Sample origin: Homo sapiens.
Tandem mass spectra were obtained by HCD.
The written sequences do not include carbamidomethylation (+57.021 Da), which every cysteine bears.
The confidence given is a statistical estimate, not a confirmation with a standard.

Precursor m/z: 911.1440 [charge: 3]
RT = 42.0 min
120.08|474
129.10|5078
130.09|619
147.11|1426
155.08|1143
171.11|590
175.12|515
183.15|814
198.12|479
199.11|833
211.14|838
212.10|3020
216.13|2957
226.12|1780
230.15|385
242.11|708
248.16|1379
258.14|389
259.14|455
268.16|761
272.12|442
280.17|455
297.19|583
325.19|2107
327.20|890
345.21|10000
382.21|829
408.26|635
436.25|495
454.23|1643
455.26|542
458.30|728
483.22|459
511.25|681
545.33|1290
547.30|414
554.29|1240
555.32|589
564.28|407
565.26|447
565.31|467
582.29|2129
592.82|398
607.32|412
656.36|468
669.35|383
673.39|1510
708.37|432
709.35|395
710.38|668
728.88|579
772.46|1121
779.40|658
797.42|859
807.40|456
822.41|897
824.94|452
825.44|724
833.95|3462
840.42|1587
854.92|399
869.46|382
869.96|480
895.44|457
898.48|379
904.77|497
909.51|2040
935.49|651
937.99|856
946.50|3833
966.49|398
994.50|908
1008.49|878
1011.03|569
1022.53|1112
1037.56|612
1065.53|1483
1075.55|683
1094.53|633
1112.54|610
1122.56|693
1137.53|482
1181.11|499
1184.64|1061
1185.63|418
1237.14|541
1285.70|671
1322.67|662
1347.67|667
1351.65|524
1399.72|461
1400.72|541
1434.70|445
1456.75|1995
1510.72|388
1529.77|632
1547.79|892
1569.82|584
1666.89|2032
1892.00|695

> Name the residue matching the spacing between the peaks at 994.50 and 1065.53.
Difference 71.03, in line with alanine (A) (residue mass 71.04).

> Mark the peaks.
345.21 y3, 129.10 y1-H2O, 946.50 y18(2+), 833.95 y15(2+), 212.10 PN internal, 582.29 PNIEGA internal, 325.19 PNI internal, 909.51 y8, 1666.89 y15, 1456.75 y13, 226.12 GAP internal, 454.23 PNIE internal, 840.42 b8, 673.39 y6, 1065.53 b11, 147.11 y1, 248.16 y2, 545.33 y5, 155.08 PG internal, 772.46 y7, 1184.64 y10, 994.50 b10, 822.41 b8-H2O, 327.20 y3-H2O, 937.99 y18-NH3(2+), 211.14 PI internal, 199.11 PT internal, 382.21 PIGN internal, 183.15 PI-CO internal, 268.16 PIG internal, 458.30 y4, 825.44 y15-NH3(2+), 242.11 b2-NH3, 1892.00 y18, 511.25 PNIEG internal, 1285.70 y11, 1529.77 b16-H2O, 130.09 y1-NH3, 1037.56 y9, 171.11 IG internal, 1569.82 y14, 728.88 y13(2+), 455.26 y8(2+), 1400.72 y12 M+1, 1237.14 y24(2+), 436.25 PGAPI internal, 869.96 y16(2+) M+1, 120.08 imm(F), 656.36 y6-NH3, 565.31 b5-H2O, 1399.72 y12, 259.14 b2, 824.94 y15-H2O(2+), 592.82 y10(2+), 230.15 y2-H2O, 869.46 y16(2+)

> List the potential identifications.
1) (carb)-SKPNIEGAPGAPIGNTFQHVQSLPTK: 0.99

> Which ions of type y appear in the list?
y1, y2, y3, y4, y5, y6, y7, y8, y9, y10, y11, y12, y13, y14, y15, y16, y18 and y24.

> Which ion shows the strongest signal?
The annotation at m/z 345.21 is y3, which stands for the last 3 residues (PTK), charge 1+.

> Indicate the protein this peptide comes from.
Protein transport protein Sec31A (SEC31A, O94979), residues 1080 to 1105.